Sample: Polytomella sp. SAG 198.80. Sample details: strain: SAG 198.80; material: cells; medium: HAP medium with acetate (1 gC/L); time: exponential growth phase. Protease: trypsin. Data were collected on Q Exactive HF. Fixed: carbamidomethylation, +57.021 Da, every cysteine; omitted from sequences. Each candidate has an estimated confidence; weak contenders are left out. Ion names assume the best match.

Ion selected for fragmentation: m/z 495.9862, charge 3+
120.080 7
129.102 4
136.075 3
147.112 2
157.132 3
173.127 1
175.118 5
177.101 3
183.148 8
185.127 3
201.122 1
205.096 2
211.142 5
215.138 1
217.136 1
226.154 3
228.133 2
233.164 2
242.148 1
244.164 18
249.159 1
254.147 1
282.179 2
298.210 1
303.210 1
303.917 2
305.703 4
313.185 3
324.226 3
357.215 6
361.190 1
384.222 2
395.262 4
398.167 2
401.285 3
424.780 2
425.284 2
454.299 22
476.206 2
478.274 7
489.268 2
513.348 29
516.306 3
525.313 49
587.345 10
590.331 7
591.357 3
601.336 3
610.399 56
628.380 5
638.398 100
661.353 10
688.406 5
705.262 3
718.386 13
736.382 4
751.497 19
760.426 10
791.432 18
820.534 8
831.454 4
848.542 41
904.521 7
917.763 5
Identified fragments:
147.112 → y1
244.164 → y2
454.299 → y4
751.497 → y7
424.780 → y8++
201.122 → b2
357.215 → b3
525.313 → b5
638.398 → b6
848.542 → b8
129.102 → y1-H2O
226.154 → y2-H2O
173.127 → a2
610.399 → a6
820.534 → a8
157.132 → AI-CO internal
183.148 → IP-CO internal
185.127 → AI internal
211.142 → IP internal
282.179 → PAI internal
298.210 → LLA internal
324.226 → IPL internal
395.262 → AIPL internal
425.284 → y8++ iso1
Potential peptides:
1) SLRPAIPLLAPLPK: 0.99
Error: -5.0 ppm; Explained intensity: 65%